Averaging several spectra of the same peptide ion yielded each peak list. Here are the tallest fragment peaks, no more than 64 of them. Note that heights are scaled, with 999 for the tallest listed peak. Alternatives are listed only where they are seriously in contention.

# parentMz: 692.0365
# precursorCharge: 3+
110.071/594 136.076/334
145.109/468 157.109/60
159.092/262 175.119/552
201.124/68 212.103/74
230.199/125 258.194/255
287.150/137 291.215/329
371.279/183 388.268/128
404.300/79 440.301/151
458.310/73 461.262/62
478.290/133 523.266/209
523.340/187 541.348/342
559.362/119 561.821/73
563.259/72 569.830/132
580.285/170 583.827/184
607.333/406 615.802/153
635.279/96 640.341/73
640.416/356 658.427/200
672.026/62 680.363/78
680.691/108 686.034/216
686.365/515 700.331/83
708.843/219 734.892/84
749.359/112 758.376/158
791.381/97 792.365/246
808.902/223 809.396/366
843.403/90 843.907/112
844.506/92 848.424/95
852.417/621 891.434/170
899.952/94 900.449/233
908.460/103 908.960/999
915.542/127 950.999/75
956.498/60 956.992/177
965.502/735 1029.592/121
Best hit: (itraq4)-ILSTVWANHVSDEFRR
How sure: confident
Mods: an iTRAQ 4-plex tag on the N-terminus | Backbone bonds with an ion: 13 of 15
Peak labels: 110.07 [imm H]; 145.11 [intact tag]; 157.11 [y1-H2O]; 159.09 [imm W]; 175.12 [y1]; 201.12 [int. LS]; 230.20 [a1]; 258.19 [b1]; 371.28 [b2]; 440.30 [b3-H2O]; 458.31 [b3]; 461.26 [y3-NH3]; 478.29 [y3]; 523.27 [y8^2+]; 541.35 [b4-H2O]; 559.36 [b4]; 580.29 [y9^2+]; 583.83 [b9^2+]; 607.33 [y4]; 615.80 [y10^2+]; 640.42 [b5-H2O]; 658.43 [b5]; 686.03 [prec-H2O^3+]; 686.37 [prec-NH3^3+]; 700.33 [y11-NH3^2+]; 708.84 [y11^2+]; 758.38 [y12^2+]; 791.38 [y6-H2O]; 792.37 [y6-NH3]; 808.90 [y13^2+]; 809.40 [y6]; 843.91 [y14-NH3^2+]; 844.51 [b6]; 852.42 [y14^2+]; 891.43 [y7-NH3]; 899.95 [y15-H2O^2+]; 900.45 [y15-NH3^2+]; 908.46 [y7]; 908.96 [y15^2+]; 915.54 [b7]; 1029.59 [b8]

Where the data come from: Organism: Plasmodium falciparum. Fragmentation = HCD.